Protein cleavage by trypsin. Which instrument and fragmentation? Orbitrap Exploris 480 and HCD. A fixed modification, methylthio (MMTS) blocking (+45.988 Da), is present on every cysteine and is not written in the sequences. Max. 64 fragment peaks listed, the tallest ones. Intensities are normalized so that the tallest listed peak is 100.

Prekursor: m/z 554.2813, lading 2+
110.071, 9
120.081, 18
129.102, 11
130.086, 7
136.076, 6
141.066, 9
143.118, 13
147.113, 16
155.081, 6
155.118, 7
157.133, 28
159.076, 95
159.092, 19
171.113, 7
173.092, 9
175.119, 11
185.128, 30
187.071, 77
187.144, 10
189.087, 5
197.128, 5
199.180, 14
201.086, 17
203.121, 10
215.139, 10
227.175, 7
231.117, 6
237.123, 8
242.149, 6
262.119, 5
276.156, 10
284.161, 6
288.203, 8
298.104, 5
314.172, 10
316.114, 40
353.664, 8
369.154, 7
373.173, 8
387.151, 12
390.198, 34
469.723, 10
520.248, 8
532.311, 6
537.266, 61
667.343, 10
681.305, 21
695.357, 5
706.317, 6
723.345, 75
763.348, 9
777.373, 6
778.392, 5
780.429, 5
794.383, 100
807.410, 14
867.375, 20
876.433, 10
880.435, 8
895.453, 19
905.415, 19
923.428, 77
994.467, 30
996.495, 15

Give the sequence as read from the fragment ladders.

The precursor appears at m/z 554.2813 with charge 2+; its neutral mass is 1106.548 Da.

y series, C-terminal residue first, counted from water plus a proton (19.018):
y1 147.113: +128.095 = K
y(n) 532.311: +385.198 = a gap that this step does not resolve
y(n) 681.305: +148.994 = C(+45.99)
y(n) 794.383: +113.078 = L/I
y(n) 923.428: +129.045 = E
y(n) 994.467: +71.039 = A
Delta (MH+ - last y): 113.09 = L/I

b series, N-terminal end first, starting from the mass of a proton (1.007):
b2 185.128: +184.121 = possibly A + L/I
b3 314.172: +129.044 = E

These steps get as far as LAELC[385.198 Da]K, leaving the gaps open. L is written for L/I.

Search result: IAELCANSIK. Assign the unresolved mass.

Gap 385.198 -> ANSI (385.196)
The whole peptide comes to 1106.546 Da, against 1106.548 measured.

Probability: 99%
Marked peaks: 129.102: y1-H2O, 130.086: y1-NH3, 147.113: y1, 157.133: a2, 185.128: b2, 314.172: b3, 532.311: y5, 681.305: y6, 777.373: y7-NH3, 794.383: y7, 905.415: y8-H2O, 923.428: y8, 994.467: y9